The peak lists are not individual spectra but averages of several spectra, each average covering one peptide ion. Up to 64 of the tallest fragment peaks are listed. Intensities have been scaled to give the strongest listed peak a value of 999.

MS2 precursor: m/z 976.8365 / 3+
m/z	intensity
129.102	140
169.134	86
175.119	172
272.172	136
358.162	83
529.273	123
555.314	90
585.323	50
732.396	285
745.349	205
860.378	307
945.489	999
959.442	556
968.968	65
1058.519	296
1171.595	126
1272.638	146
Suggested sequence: FKDEIVPVITQSNGQTLVVDTDEQPR (highly likely, 90%)
Mods: none | Calculated monoisotopic mass: 2927.4876 Da | Matched intensity: 63% | Bond coverage: 10 of 25 | Residues whose order the peaks leave open: F1-V6, P7-Q15, T21-D22, E23-Q24
Identified fragments:
y1	175.119
y2	272.172
internal DEI	358.162
y4	529.273
b6	732.396
y6	745.349
y7	860.378
y8	959.442
y9	1058.519
y10	1171.595
y11	1272.638

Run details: Sample organism: Escherichia coli. Fragmentation: HCD.